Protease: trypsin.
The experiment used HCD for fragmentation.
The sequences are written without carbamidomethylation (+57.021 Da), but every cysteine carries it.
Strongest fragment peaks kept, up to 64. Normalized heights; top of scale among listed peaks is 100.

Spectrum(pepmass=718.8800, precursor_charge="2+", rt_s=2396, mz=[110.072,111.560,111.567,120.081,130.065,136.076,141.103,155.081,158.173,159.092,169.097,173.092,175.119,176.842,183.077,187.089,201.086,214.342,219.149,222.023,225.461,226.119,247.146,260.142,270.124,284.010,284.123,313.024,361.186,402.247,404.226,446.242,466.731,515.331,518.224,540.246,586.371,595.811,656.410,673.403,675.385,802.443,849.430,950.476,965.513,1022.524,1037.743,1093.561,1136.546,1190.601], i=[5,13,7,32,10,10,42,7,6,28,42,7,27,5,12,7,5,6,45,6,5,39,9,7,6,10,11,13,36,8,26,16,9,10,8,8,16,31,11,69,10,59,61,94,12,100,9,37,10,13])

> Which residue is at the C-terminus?
R = arginine.

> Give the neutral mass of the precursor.
Subtract 1.00728 from the m/z and multiply the result by 2: 1435.745 Da.

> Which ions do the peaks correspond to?
175.119  y1 +R
402.247  y3 +QV
515.331  y4 +L
586.371  y5 +A
673.403  y6 +S
802.443  y7 +E
965.513  y8 +Y
1022.524  y9 +G
1093.561  y10 +A
1190.601  y11 +P
595.811  y11(2+)
247.146  b2 +FV
219.149  a2
141.103  int PA-CO
169.097  int PA
226.119  int PAG
518.224  int PAGYE
120.081  imm F
136.076  imm Y

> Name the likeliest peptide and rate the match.
FVPAGYESALQVR (0.99)

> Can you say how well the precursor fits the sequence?
The theoretical value, m/z 718.8803, yields a relative error of -0.4 ppm.